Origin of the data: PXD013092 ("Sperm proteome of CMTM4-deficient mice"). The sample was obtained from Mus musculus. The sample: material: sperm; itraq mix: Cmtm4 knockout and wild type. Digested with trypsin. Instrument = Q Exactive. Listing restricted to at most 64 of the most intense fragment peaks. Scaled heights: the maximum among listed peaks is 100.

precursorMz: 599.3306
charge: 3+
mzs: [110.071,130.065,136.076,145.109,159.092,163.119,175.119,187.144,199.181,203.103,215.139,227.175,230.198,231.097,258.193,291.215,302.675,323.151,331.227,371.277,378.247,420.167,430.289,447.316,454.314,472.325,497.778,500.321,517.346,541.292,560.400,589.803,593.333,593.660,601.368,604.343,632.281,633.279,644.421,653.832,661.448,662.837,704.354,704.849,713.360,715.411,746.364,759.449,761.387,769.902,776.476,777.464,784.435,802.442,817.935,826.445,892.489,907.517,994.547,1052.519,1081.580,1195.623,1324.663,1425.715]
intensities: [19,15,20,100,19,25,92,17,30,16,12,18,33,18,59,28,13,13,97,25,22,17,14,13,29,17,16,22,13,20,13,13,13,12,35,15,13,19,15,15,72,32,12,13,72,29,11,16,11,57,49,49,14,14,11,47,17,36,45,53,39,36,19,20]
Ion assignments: 175.119 [y1 +R]; 447.316 [y2 +K[+144.1021]]; 560.400 [y3 +L]; 661.448 [y4 +T]; 331.227 [y4^2]; 776.476 [y5 +D]; 907.517 [y6 +M]; 994.547 [y7 +S]; 497.778 [y7^2]; 1081.580 [y8 +S]; 541.292 [y8^2]; 1195.623 [y9 +N]; 1324.663 [y10 +E]; 662.837 [y10^2]; 1425.715 [y11 +T]; 713.360 [y11^2]; 769.902 [y12^2 +L]; 258.193 [b1 +[+144.1021]-L]; 371.277 [b2 +L]; 472.325 [b3 +T]; 601.368 [b4 +E]; 715.411 [b5 +N]; 802.442 [b6 +S]; 430.289 [y2-17]; 644.421 [y4-17]; 759.449 [y5-17]; 589.803 [y9-17^2]; 653.832 [y10-18^2]; 704.354 [y11-18^2]; 704.849 [y11-17^2]; 761.387 [y12-17^2]; 454.314 [b3-18]; 784.435 [b6-18]; 230.198 [a1]; 593.333 [prec-18^3]; 593.660 [prec-17^3]; 187.144 [int. LT-28]; 203.103 [int. TE-28]; 215.139 [int. LT]; 231.097 [int. TE]; 145.109 [tag ion]
Proposed peptide: [+144.1021]-LLTENSSMDTLK[+144.1021]R
Chance of being right: 0.99
Mods: an iTRAQ 4-plex tag on the N-terminus and an iTRAQ 4-plex tag on K12
Elemental formula: C70[13C]6H134N20[15N]2O25S
Monoisotopic mass: 1794.9753 Da
Precursor mass error: -3.0 ppm
Share of listed intensity explained: 72%
Species: Mus musculus
Observed mass: 1794.970 Da